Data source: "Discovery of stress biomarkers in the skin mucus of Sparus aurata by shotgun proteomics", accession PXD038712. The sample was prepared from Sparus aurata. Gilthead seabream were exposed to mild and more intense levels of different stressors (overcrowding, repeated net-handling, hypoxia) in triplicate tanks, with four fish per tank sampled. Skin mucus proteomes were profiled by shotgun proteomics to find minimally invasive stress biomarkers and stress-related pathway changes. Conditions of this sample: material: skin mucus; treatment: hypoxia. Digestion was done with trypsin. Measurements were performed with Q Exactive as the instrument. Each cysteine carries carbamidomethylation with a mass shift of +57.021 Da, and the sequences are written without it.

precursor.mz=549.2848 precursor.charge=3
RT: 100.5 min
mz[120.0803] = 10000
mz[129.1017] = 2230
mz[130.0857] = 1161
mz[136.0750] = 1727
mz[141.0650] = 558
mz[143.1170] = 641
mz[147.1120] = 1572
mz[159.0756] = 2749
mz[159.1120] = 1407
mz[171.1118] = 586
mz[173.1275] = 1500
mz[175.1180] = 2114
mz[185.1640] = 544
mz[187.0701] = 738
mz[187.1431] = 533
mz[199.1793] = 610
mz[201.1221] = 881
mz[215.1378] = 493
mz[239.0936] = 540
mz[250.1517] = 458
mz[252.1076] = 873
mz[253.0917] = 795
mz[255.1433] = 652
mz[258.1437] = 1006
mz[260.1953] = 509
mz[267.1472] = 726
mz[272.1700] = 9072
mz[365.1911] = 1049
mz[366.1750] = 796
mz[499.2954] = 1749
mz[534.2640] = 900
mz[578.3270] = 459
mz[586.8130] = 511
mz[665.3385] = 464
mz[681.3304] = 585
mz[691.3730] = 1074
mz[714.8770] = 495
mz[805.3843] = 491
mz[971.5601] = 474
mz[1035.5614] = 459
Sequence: DASSIHYLM(+15.99)LPQVR
Conf.: 0.90
Modified residues: oxidation on M9 | Molecular formula: C72H116N20O22S | Calculated mass: 1644.8294 Da | Mass error: +1.9 ppm | Intensity explained: 20% | Bond coverage: 5 of 13 | Protein match: Isoleucine--tRNA ligase, cytoplasmic (IARS1, A0A671U5C9) | Location: 823-836 | Species: Sparus aurata | Precursor neutral mass: 1644.833 Da | Order not fixed by the main ion series: D1-A2, S3-I5, Y7-L10, P11-V13
Peak assignments:
immonium Y: 136.0750
a2: 159.0756
y1: 175.1180
b2: 187.0701
y4^2: 250.1517
y4: 499.2954
y9^2: 586.8130
y8-64: 971.5601
y8: 1035.5614